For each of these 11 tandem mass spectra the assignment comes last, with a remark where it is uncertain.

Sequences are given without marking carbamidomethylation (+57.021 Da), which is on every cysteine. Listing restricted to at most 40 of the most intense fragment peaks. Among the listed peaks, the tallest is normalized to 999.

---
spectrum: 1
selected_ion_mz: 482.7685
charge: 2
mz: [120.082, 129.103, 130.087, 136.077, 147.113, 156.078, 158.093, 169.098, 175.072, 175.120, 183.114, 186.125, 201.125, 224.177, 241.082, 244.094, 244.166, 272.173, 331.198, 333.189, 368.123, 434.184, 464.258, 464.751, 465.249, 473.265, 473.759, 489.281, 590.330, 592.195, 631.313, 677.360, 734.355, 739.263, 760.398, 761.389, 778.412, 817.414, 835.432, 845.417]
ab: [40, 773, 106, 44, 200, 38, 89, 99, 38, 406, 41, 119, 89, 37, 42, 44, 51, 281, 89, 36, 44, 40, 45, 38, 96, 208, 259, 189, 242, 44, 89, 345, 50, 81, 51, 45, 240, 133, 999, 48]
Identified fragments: 175.120: y1 +R; 333.189: y3 +SA; 489.281: y5 +GV; 590.330: y6 +T; 677.360: y7 +S; 778.412: y8 +T; 835.432: y9 +G; 186.125: b2 +KG; 158.093: y1-NH3; 760.398: y8-H2O; 761.389: y8-NH3; 817.414: y9-H2O; 169.098: b2-NH3; 473.265: prec-H2O++; 473.759: prec-NH3++
Top hit: KGTSTGVSAR isolated at M+1
Reliability: 0.90
Competing matches: -
Modified residues: none; Theoretical neutral mass: 962.5145 Da; Bonds covered: 7 of 9; Precursor neutral mass: 963.522 Da (M+1 peak)

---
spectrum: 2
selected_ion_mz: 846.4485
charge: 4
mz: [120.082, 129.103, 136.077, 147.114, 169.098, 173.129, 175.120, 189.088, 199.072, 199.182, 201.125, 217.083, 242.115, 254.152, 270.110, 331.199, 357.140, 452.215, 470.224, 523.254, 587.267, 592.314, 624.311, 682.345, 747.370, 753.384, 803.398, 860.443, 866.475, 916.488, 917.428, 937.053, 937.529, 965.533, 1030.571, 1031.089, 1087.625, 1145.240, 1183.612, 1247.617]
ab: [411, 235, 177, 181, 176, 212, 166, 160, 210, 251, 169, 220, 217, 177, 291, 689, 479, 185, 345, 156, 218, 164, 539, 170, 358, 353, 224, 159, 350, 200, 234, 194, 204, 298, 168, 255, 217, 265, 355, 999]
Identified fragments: no assignments
Top hit: no peptide assigned
Precursor neutral mass: 3381.765 Da

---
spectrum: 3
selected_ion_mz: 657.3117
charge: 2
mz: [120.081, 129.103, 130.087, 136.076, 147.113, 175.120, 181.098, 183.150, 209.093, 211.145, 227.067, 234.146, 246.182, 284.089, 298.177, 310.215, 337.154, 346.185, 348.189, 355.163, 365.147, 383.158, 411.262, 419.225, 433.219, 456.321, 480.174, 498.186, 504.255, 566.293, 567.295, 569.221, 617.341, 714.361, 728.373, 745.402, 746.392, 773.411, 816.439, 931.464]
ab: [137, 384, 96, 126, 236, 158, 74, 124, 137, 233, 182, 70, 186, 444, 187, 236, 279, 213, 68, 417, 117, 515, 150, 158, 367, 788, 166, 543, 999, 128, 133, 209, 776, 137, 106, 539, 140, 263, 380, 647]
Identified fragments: no assignments
Top hit: none found
Precursor neutral mass: 1312.609 Da

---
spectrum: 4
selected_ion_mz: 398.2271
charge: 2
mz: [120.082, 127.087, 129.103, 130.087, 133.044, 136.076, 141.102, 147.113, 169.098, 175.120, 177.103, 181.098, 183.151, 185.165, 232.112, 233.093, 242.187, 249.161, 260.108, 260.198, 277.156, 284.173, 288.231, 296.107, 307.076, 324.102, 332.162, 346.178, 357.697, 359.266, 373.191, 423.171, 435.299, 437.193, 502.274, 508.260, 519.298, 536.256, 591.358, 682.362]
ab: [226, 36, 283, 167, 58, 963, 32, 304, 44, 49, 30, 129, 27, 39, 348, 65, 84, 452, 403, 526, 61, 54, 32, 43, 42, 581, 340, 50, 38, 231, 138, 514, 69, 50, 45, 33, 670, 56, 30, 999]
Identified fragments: 147.113: y1 +K; 260.198: y2 +L; 359.266: y3 +V; 591.358: y5 +TM; 437.193: b4; 536.256: b5 +V; 129.103: y1-H2O; 130.087: y1-NH3; 242.187: y2-H2O; 177.103: a2; 508.260: a5; 120.082: immonium F
Top hit: GFTMVLK
Reliability: 0.55
Competing matches: -
Precursor neutral mass: 794.440 Da

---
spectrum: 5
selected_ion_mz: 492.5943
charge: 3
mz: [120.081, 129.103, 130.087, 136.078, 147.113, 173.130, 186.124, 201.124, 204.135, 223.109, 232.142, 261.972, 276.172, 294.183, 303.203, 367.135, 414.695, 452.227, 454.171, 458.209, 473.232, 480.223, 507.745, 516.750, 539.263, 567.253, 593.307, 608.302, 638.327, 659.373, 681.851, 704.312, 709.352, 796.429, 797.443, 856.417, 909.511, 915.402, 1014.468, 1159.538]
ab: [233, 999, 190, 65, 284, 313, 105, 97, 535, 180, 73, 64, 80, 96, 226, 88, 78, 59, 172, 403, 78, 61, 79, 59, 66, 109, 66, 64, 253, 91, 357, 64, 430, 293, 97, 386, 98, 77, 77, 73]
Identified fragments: no assignments
Top hit: unidentified
Precursor neutral mass: 1474.761 Da

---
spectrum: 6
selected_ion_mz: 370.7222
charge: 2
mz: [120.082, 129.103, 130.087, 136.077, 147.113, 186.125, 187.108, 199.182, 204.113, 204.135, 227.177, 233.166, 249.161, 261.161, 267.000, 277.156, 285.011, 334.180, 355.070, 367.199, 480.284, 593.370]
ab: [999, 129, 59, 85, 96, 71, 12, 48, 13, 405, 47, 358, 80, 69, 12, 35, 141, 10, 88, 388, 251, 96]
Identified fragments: no assignments
Top hit: unidentified
Precursor neutral mass: 739.430 Da

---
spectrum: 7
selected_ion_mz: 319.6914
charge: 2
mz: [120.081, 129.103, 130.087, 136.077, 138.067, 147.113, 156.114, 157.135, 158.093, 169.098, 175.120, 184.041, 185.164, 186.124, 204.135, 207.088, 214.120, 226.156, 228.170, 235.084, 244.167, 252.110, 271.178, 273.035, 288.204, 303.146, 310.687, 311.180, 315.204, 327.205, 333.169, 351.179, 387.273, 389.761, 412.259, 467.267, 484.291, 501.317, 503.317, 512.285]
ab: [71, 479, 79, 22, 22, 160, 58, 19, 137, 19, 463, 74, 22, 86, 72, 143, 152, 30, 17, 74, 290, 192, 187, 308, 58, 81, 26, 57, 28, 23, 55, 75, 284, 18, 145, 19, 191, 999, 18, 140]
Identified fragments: no assignments
Top hit: no confident match
Precursor neutral mass: 637.368 Da

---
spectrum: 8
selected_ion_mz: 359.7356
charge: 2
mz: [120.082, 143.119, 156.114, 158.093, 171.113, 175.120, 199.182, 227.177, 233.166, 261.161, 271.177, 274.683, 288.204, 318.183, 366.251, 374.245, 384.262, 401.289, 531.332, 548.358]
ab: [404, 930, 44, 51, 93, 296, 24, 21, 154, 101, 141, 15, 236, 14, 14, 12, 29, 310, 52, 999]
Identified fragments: no assignments
Top hit: none found
Precursor neutral mass: 717.457 Da

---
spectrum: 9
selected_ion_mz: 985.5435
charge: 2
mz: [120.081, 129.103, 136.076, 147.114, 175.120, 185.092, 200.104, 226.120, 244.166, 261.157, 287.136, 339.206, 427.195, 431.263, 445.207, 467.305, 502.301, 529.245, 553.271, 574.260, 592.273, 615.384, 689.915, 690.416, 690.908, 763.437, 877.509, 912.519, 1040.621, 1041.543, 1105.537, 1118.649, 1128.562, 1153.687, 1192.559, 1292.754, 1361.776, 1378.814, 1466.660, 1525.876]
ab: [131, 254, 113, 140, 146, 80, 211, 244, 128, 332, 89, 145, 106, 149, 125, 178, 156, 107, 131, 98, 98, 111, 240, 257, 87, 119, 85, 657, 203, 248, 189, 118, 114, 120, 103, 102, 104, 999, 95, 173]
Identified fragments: no assignments
Top hit: none found
Precursor neutral mass: 1969.072 Da

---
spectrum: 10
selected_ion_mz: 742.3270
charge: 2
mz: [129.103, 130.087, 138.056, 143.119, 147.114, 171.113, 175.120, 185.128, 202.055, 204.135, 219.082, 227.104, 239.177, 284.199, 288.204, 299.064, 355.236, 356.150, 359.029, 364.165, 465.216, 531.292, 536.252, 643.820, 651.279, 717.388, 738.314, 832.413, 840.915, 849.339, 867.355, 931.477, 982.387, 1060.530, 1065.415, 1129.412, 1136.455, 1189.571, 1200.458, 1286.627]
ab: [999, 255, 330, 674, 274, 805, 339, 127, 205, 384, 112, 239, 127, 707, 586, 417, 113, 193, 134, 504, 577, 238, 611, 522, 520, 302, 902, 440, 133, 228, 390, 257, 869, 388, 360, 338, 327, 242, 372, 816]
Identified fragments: no assignments
Top hit: no confident match
Precursor neutral mass: 1482.639 Da

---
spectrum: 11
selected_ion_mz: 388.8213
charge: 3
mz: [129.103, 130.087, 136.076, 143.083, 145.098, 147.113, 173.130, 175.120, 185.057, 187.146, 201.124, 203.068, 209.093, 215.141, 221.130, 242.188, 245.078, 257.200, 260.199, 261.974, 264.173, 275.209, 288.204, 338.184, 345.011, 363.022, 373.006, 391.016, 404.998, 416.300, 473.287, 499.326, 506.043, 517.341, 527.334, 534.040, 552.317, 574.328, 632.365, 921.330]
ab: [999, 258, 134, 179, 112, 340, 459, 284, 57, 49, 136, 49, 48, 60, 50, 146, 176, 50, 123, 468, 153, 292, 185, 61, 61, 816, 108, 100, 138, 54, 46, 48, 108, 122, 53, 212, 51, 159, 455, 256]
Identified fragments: no assignments
Top hit: unidentified
Precursor neutral mass: 1163.442 Da

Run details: Sample species: Arabidopsis thaliana. The sample was digested using trypsin. Instrument | Q Exactive.